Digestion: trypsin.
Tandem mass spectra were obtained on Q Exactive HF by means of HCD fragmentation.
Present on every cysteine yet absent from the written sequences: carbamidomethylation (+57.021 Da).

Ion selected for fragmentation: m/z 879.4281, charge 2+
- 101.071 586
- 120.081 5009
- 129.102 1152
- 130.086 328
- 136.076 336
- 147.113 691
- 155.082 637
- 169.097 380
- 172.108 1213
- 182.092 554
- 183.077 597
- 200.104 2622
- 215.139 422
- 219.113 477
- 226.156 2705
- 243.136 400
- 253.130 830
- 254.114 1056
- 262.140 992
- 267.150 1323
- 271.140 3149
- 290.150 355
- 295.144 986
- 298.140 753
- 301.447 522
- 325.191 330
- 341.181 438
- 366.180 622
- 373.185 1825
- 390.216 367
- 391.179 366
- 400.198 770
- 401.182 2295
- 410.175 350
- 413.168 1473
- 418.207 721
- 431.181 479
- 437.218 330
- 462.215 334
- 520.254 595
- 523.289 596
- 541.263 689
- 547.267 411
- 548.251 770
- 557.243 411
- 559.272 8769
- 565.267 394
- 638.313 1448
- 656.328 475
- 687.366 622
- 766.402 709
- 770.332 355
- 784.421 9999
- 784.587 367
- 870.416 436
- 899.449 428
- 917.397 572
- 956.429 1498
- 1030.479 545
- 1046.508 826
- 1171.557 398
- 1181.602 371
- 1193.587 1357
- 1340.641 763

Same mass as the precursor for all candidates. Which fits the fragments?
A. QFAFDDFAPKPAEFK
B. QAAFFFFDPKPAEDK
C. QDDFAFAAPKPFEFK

QAAFFFFDPKPAEDK, choice B. Totals of matched b and y ions: 1 for A, 15 for B and 1 for C.

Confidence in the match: near certain, 99%
Fragment matches: 784.421 [y7]; 559.272 [y5]; 120.081 [Imm-F]; 271.140 [b3]; 226.156 [internal PK]; 200.104 [b2]; 401.182 [b4-NH3]; 956.429 [b8-H2O]; 413.168 [internal PAED]; 638.313 [internal PKPAED]; 1193.587 [y10]; 267.150 [internal FF-CO]; 172.108 [a2]; 129.102 [y1-H2O]; 254.114 [b3-NH3]; 262.140 [y2]; 295.144 [internal FF]; 253.130 [b3-H2O]; 1046.508 [y9]; 400.198 [b4-H2O]; 548.251 [b5-NH3]; 1340.641 [y11]; 298.140 [internal PAE]; 418.207 [b4]; 766.402 [y7-H2O]; 147.113 [y1]; 541.263 [y5-H2O]; 687.366 [y6]; 366.180 [internal AFF]; 183.077 [b2-NH3]; 523.289 [internal PKPAE]; 101.071 [a1]; 182.092 [b2-H2O]; 219.113 [internal AF]; 341.181 [internal DPK]; 870.416 [p-H2O++]; 899.449 [y8]; 547.267 [b5-H2O]; 557.243 [internal FFFD]; 565.267 [b5]; 169.097 [internal PA]; 390.216 [a4]; 391.179 [y3]; 290.150 [internal AAF]; 462.215 [y4]; 437.218 [internal AAFF]; 130.086 [y1-NH3]